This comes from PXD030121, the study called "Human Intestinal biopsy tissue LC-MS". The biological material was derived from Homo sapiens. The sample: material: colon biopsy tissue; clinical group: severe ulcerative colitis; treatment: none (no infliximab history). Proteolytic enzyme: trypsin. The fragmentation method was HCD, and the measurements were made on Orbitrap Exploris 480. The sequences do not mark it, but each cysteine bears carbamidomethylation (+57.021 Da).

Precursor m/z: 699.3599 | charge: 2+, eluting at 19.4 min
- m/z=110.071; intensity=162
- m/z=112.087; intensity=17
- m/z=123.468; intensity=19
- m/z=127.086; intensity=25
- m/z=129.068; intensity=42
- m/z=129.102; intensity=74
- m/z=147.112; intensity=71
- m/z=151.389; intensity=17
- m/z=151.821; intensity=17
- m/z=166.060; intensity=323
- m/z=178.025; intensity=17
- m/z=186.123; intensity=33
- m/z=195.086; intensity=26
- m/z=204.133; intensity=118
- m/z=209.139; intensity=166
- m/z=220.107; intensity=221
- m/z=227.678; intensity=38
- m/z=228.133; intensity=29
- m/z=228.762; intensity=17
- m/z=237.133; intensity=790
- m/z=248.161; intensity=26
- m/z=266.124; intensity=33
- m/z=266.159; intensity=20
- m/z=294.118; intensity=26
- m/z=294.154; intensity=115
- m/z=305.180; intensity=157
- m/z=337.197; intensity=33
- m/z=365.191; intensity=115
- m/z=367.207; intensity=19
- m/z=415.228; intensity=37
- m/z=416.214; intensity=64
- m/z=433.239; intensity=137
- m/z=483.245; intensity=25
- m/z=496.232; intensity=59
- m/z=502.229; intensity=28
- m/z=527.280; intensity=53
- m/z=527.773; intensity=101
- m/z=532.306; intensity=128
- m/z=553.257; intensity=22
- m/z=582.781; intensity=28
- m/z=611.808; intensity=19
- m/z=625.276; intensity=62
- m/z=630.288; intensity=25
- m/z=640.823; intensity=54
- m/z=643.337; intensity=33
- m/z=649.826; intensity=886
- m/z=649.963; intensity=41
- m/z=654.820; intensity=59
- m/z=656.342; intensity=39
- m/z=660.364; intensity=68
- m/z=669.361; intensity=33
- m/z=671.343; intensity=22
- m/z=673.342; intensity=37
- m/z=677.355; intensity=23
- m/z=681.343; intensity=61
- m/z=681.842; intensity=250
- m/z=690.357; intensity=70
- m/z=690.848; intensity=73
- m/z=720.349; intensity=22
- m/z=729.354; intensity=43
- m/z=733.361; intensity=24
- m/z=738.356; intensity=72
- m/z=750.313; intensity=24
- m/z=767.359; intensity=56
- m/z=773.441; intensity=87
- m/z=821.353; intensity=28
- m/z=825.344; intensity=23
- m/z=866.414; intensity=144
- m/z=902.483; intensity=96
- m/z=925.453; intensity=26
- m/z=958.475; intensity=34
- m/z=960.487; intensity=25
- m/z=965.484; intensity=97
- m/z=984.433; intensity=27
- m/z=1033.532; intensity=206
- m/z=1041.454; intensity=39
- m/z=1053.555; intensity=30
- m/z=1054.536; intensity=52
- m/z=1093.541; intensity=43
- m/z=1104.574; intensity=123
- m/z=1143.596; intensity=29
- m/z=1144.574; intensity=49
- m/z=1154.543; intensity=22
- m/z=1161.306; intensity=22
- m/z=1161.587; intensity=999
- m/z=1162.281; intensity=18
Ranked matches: {"VHGAMELQVQTGK": "firm"}
Chemical formula: C59H100N18O19S
Precursor mass error: -5.7 ppm
Share of listed intensity explained: 72%
Backbone bonds with an ion: 12 of 12
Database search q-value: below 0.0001
What each peak is: 110.071 is imm(H), 129.102 is y1-H2O, 147.112 is y1, 186.123 is y2-H2O, 195.086 is HG internal, 204.133 is y2, 209.139 is a2, 228.133 is QV internal, 237.133 is b2, 266.124 is HGA internal, 266.159 is a3, 294.154 is b3, 305.180 is y3, 337.197 is a4, 365.191 is b4, 415.228 is y4-H2O, 416.214 is y4-NH3, 433.239 is y4, 483.245 is b9^2, 496.232 is b5, 502.229 is MELQ internal, 532.306 is y5, 625.276 is b6, 640.823 is y12-H2O^2, 643.337 is y6-NH3, 649.826 is y12^2, 660.364 is y6, 690.357 is precursor-H2O^2, 690.848 is precursor-NH3^2, 720.349 is b7-H2O, 738.356 is b7, 773.441 is y7, 866.414 is b8, 902.483 is y8, 965.484 is b9, 1033.532 is y9, 1093.541 is b10, 1104.574 is y10, 1161.587 is y11